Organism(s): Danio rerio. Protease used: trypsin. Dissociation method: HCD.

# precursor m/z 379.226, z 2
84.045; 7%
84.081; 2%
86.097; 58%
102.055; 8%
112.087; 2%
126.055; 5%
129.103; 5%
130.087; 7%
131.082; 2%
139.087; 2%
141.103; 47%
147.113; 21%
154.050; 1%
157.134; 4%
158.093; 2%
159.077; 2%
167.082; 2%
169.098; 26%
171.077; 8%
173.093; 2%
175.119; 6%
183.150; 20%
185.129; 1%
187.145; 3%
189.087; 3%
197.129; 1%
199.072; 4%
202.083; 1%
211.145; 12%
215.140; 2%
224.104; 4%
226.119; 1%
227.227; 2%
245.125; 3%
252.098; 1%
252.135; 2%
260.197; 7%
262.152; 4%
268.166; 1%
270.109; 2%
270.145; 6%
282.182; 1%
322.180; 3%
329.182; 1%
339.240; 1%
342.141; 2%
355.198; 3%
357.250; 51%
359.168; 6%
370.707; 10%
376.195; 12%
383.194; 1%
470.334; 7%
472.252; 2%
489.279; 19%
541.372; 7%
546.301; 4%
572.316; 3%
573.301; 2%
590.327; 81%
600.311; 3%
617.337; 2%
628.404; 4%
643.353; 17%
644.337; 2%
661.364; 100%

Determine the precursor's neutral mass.
From (m/z − 1.00728) × 2 we get 756.437 Da.

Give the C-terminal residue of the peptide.
Lysine (K).

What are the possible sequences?
1) ESALPIK | 99%

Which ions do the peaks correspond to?
m/z 147.113: y1
m/z 260.197: y2
m/z 357.250: y3
m/z 470.334: y4
m/z 541.372: y5
m/z 628.404: y6
m/z 129.103: y1-H2O
m/z 130.087: y1-NH3
m/z 339.240: y3-H2O
m/z 199.072: b2-H2O
m/z 270.109: b3-H2O
m/z 383.194: b4-H2O
m/z 102.055: a1
m/z 189.087: a2
m/z 282.182: int(ALP)
m/z 84.045: E-H2O immonium
m/z 84.081: K-NH3 immonium
m/z 86.097: L/I immonium

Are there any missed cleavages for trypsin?
Missed cleavages: none.

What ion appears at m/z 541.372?
m/z 541.372 corresponds to y5, i.e. the last 5 residues (ALPIK), charge 1+.

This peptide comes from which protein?
Tudor domain-containing 6 (tdrd6, F1R237), residues 1223 to 1229 (other genes whose proteins hold it: 2).

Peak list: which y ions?
y1, y2, y3, y4, y5 and y6.